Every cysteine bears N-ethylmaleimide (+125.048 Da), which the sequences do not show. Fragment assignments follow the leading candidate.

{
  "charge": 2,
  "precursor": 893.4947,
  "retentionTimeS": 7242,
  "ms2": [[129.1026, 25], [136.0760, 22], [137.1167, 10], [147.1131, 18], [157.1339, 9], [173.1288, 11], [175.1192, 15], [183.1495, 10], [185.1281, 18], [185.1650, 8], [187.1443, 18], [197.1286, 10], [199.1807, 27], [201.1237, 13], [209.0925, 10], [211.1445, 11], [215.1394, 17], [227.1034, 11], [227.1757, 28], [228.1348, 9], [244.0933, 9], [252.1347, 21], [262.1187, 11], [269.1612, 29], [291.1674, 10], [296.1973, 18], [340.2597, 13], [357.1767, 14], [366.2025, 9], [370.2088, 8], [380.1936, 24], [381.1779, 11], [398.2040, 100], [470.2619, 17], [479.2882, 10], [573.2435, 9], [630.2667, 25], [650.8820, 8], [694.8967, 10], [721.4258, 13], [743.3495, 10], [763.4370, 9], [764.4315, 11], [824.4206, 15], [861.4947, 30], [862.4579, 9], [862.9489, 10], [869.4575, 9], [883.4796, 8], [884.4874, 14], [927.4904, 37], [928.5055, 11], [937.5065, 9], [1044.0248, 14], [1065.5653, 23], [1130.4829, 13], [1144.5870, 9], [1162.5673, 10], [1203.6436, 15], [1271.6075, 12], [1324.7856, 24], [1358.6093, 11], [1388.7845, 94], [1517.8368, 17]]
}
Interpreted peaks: 147.1131 = y1 +K | 291.1674 = y3 +GS | 824.4206 = y8 | 937.5065 = y9 +I | 1065.5653 = y10 +Q | 1388.7845 = y13 +PLI | 694.8967 = y13++ | 1517.8368 = y14 +E | 269.1612 = b2 +[+26.0157]-NK | 398.2040 = b3 +E | 721.4258 = b6 +PLI | 129.1026 = y1-H2O | 1324.7856 = y13-CH4SO | 252.1347 = b2-NH3 | 380.1936 = b3-H2O | 381.1779 = b3-NH3 | 370.2088 = a3 | 861.4947 = precursor-CH4SO++ | 884.4874 = precursor-H2O++
Likeliest peptide: [+26.0157]-NKEPLIQIAM[+15.9949]TTLGSK [low, 40%]

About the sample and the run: Biological source: Drosophila melanogaster. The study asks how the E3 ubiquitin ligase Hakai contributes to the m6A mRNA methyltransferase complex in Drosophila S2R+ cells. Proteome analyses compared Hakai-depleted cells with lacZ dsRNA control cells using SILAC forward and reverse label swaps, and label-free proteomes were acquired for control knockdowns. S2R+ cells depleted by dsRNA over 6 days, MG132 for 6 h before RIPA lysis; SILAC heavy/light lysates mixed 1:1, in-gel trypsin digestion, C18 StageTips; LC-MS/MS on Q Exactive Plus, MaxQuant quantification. Conditions of this sample: strain: S2R+; material: cells; silac mix: Hakai knockdown (heavy) vs lacZ control knockdown (light), forward. Digestion was done with trypsin. The peptide ions were fragmented by HCD; the mass spectrometer was Q Exactive Plus.